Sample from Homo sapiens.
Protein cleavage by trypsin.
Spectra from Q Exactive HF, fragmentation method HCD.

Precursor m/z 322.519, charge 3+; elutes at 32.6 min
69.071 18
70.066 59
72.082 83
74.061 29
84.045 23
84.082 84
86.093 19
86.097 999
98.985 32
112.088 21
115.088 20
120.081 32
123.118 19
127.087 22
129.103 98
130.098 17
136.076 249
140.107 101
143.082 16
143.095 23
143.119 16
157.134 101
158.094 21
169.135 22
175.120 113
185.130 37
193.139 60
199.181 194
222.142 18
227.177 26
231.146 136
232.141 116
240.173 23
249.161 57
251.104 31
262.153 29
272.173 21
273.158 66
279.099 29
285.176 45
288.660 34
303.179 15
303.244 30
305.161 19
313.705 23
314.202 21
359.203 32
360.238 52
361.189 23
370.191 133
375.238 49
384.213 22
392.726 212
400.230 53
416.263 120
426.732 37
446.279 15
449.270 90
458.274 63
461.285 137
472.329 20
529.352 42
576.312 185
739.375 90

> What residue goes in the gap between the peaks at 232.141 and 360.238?
Spacing 128.097 -> lysine (K), residue mass 128.095.

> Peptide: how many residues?
8 amino acid residues.

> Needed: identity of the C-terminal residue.
Arginine [R].

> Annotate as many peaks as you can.
175.120 -> y1 +R; 232.141 -> y2 +G; 360.238 -> y3 +K; 461.285 -> y4 +T; 231.146 -> y4²⁺; 576.312 -> y5 +D; 288.660 -> y5²⁺; 739.375 -> y6 +Y; 370.191 -> y6²⁺; 426.732 -> y7²⁺ +I; 227.177 -> b2 +LI; 158.094 -> y1-NH3; 222.142 -> y4-H2O²⁺; 361.189 -> y6-H2O²⁺; 199.181 -> a2; 251.104 -> internal YD-CO; 279.099 -> internal YD; 74.061 -> imm. T; 84.082 -> imm. K-NH3; 86.097 -> imm. L/I; 112.088 -> imm. R-NH3; 136.076 -> imm. Y

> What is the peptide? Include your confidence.
1) LIYDTKGR, almost certain, 99%